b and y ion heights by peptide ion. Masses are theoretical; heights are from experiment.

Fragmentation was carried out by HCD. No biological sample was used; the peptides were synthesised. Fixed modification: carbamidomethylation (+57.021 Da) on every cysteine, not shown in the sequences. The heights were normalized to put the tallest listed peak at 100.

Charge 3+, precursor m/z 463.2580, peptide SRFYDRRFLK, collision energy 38
BEGIN PEAKS
1) 825.400	12 <b6>
2) 669.299	100 <b5>
3) 621.331	14 <b9 2+>
4) 572.817	54 <y8 2+>
5) 554.272	14 <b4>
6) 491.254	13 <b7 2+>
7) 413.204	21 <b6 2+>
8) 391.209	45 <b3>
9) 360.237	76 <y5 2+>
10) 260.197	11 <y2>
11) 244.140	38 <b2>
12) 147.113	71 <y1>
END PEAKS

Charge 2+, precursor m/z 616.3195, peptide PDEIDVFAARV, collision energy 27
BEGIN PEAKS
1) 1134.579	37 <y10>
2) 1019.552	43 <y9>
3) 890.509	36 <y8>
4) 777.425	100 <y7>
5) 669.309	13 <b6>
6) 662.398	30 <y6>
7) 570.241	32 <b5>
8) 563.330	58 <y5>
9) 557.780	13 <b10 2+>
10) 455.214	37 <b4>
11) 416.262	21 <y4>
12) 345.224	9 <y3>
13) 342.130	87 <b3>
14) 213.087	41 <b2>
END PEAKS

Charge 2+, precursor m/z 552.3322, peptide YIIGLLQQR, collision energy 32
BEGIN PEAKS
1) 940.594	5 <y8>
2) 827.510	100 <y7>
3) 714.426	80 <y6>
4) 657.404	11 <y5>
5) 544.320	23 <y4>
6) 447.260	5 <b4>
7) 431.236	10 <y3>
8) 414.259	2 <y7 2+>
9) 303.178	3 <y2>
10) 277.155	27 <b2>
11) 175.119	8 <y1>
END PEAKS

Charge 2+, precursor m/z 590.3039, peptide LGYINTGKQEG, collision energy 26
BEGIN PEAKS
1) 1066.516	39 <y10>
2) 1009.495	13 <y9>
3) 975.526	12 <b9>
4) 846.432	47 <y8>
5) 733.348	100 <y7>
6) 619.305	32 <y6>
7) 561.303	12 <b5>
8) 552.788	13 <b10 2+>
9) 533.762	7 <y10 2+>
10) 518.257	25 <y5>
11) 505.251	15 <y9 2+>
12) 488.267	7 <b9 2+>
13) 447.260	14 <b4>
14) 334.176	77 <b3>
15) 333.140	9 <y3>
16) 205.082	6 <y2>
17) 171.113	9 <b2>
END PEAKS

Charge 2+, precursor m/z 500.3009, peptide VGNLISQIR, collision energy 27
BEGIN PEAKS
1) 900.526	30 <y8>
2) 843.505	13 <y7>
3) 729.462	23 <y6>
4) 616.378	100 <y5>
5) 503.294	99 <y4>
6) 497.308	6 <b5>
7) 422.256	2 <y7 2+>
8) 416.262	8 <y3>
9) 384.224	22 <b4>
10) 288.203	5 <y2>
11) 271.140	45 <b3>
12) 175.119	6 <y1>
13) 157.097	8 <b2>
END PEAKS

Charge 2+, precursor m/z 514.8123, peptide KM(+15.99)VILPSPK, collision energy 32
BEGIN PEAKS
1) 900.522	32 <y8>
2) 785.459	21 <b7>
3) 753.487	61 <y7>
4) 698.427	1 <b6>
5) 654.419	27 <y6>
6) 601.374	26 <b5>
7) 541.334	26 <y5>
8) 488.290	13 <b4>
9) 450.765	3 <y8 2+>
10) 428.250	62 <y4>
11) 393.233	2 <b7 2+>
12) 375.206	8 <b3>
13) 331.198	12 <y3>
14) 276.138	13 <b2>
15) 244.166	100 <y2>
16) 147.113	16 <y1>
END PEAKS

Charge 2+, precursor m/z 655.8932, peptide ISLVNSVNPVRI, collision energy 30
BEGIN PEAKS
1) 1197.695	12 <y11>
2) 1179.684	1 <b11>
3) 1110.663	11 <y10>
4) 997.579	37 <y9>
5) 898.510	100 <y8>
6) 827.462	1 <b8>
7) 784.468	31 <y7>
8) 697.436	21 <y6>
9) 614.351	2 <b6>
10) 598.367	35 <y5>
11) 590.346	2 <b11 2+>
12) 555.835	1 <y10 2+>
13) 527.319	2 <b5>
14) 499.293	2 <y9 2+>
15) 484.324	33 <y4>
16) 449.759	2 <y8 2+>
17) 413.276	7 <b4>
18) 387.271	2 <y3>
19) 314.207	20 <b3>
20) 288.203	8 <y2>
21) 201.123	23 <b2>
END PEAKS

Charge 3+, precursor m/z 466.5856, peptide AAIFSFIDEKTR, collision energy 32
BEGIN PEAKS
1) 1142.584	13 <y9>
2) 995.516	65 <y8>
3) 908.484	44 <y7>
4) 761.415	73 <y6>
5) 663.856	2 <y11 2+>
6) 648.331	100 <y5>
7) 628.338	7 <y10 2+>
8) 571.796	64 <y9 2+>
9) 533.304	35 <y4>
10) 498.261	71 <y8 2+>
11) 454.745	41 <y7 2+>
12) 404.262	16 <y3>
13) 381.211	24 <y6 2+>
14) 324.669	6 <y5 2+>
15) 276.167	9 <y2>
16) 267.156	3 <y4 2+>
17) 256.166	10 <b3>
18) 175.119	8 <y1>
19) 143.081	26 <b2>
END PEAKS

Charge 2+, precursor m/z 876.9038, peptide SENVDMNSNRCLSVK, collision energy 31
BEGIN PEAKS
1) 1507.626	8 <b13>
2) 1420.594	8 <b12>
3) 1323.614	25 <y11>
4) 1208.587	21 <y10>
5) 1147.480	4 <b10>
6) 1077.547	25 <y9>
7) 963.504	21 <y8>
8) 876.472	12 <y7>
9) 833.388	4 <y14 2+>
10) 768.867	12 <y13 2+>
11) 762.429	8 <y6>
12) 662.311	8 <y11 2+>
13) 604.797	33 <y10 2+>
14) 545.220	33 <b5>
15) 446.297	8 <y4>
16) 430.193	33 <b4>
17) 333.213	54 <y3>
18) 331.125	100 <b3>
19) 246.181	50 <y2>
20) 217.082	67 <b2>
21) 147.113	83 <y1>
END PEAKS

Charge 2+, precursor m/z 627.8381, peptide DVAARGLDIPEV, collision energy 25
BEGIN PEAKS
1) 1137.590	4 <b11>
2) 1040.573	3 <y10>
3) 969.536	1 <y9>
4) 911.495	96 <b9>
5) 798.410	19 <b8>
6) 683.383	3 <b7>
7) 569.299	3 <b11 2+>
8) 513.278	2 <b5>
9) 504.777	6 <b10 2+>
10) 457.266	3 <y4>
11) 456.251	3 <b9 2+>
12) 344.182	100 <y3>
13) 286.140	1 <b3>
14) 247.129	1 <y2>
15) 215.103	3 <b2>
16) 118.086	2 <y1>
END PEAKS

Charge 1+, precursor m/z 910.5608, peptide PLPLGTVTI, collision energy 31
BEGIN PEAKS
1) 813.508	7 <y8>
2) 779.466	9 <b8>
3) 700.424	100 <y7>
4) 678.419	16 <b7>
5) 603.371	2 <y6>
6) 579.350	21 <b6>
7) 490.287	3 <y5>
8) 478.302	14 <b5>
9) 433.266	1 <y4>
10) 421.281	16 <b4>
11) 332.218	1 <y3>
12) 308.197	25 <b3>
13) 233.150	7 <y2>
14) 211.144	47 <b2>
END PEAKS

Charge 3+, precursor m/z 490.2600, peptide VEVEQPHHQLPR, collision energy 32
BEGIN PEAKS
1) 1141.586	3 <y9>
2) 1012.544	4 <y8>
3) 884.485	66 <y7>
4) 787.432	23 <y6>
5) 685.352	51 <y11 2+>
6) 650.373	47 <y5>
7) 620.831	100 <y10 2+>
8) 571.297	28 <y9 2+>
9) 513.314	23 <y4>
10) 506.775	7 <y8 2+>
11) 442.746	71 <y7 2+>
12) 394.220	30 <y6 2+>
13) 385.256	13 <y3>
14) 328.187	3 <b3>
15) 325.690	7 <y5 2+>
16) 272.172	23 <y2>
17) 229.118	83 <b2>
18) 175.119	13 <y1>
END PEAKS